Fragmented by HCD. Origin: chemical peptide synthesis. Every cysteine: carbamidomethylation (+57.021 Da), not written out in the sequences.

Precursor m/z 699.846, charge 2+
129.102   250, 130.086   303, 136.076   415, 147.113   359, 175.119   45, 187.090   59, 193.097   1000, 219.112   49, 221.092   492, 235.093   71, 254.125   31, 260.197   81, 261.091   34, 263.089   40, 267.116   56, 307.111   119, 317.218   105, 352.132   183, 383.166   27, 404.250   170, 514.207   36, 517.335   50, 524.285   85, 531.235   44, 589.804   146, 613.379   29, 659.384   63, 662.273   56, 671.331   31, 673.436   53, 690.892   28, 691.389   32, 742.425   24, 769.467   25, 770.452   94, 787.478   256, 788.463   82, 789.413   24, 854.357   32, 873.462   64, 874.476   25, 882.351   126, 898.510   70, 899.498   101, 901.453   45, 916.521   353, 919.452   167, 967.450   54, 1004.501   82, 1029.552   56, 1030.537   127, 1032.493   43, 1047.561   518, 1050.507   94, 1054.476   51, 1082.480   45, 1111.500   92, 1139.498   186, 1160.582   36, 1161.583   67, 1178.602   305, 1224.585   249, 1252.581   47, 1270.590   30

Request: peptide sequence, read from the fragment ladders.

Precursor at m/z 699.846 and 2+, hence neutral mass 1397.677 Da.

y ladder (C-terminus first), start = water + proton (19.018):
y1 147.113: +128.095 = K
y2 260.197: +113.084 = L/I
y3 317.218: +57.021 = G
y4 404.250: +87.032 = S
y5 517.335: +113.085 = L/I
y6 673.436: +156.101 = R
y7 787.478: +114.042 = N
y8 916.521: +129.043 = E
y9 1047.561: +131.040 = M
y10 1178.602: +131.041 = M
How far from the last y ion to MH+? 220.08 = perhaps G + Y (order unknown)

From a start of one proton (1.007), the b ions read from the N-terminal end:
b2 221.092: +220.085 = perhaps G + Y (order unknown)
b3 352.132: +131.040 = M
b? 882.351: +530.219 = a gap of unknown composition
b? 1082.480: +200.129 = perhaps L/I + S, or T + V (order unknown)
b? 1139.498: +57.018 = G
b? 1252.581: +113.083 = L/I
Final b -> MH+ less water: 128.09 = K

These singly charged ions give only part of the sequence: [220.085 Da]MMENRLSGLK. L stands for leucine or isoleucine, which have the same mass.

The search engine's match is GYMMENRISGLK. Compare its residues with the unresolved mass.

The gap of 220.085 is GY, calculated 220.085.
The peptide's calculated mass is 1397.680 Da.

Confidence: 0.99
Assignments:
y(1) 147.11
y(2) 260.20
y(3) 317.22
y(4) 404.25
y(5) 517.34
y(6) 673.44
y(7) 787.48
y(8) 916.52
y(9) 1047.56
y(9)²⁺ 524.29
y(10) 1178.60
y(10)²⁺ 589.80
y(11)²⁺ 671.33
b(2) 221.09
b(3) 352.13
b(7) 882.35
b(9) 1082.48
b(10) 1139.50
b(11) 1252.58
y(1)-H2O 129.10
y(1)-NH3 130.09
y(7)-H2O 769.47
y(7)-NH3 770.45
y(8)-H2O 898.51
y(8)-NH3 899.50
y(9)-H2O 1029.55
y(9)-NH3 1030.54
y(10)-H2O 1160.58
y(10)-NH3 1161.58
a(2) 193.10
a(9) 1054.48
a(10) 1111.50
a(11) 1224.59
internal MM-CO 235.09
internal ME 261.09
internal MM 263.09
internal MENR 531.24
imm(Y) 136.08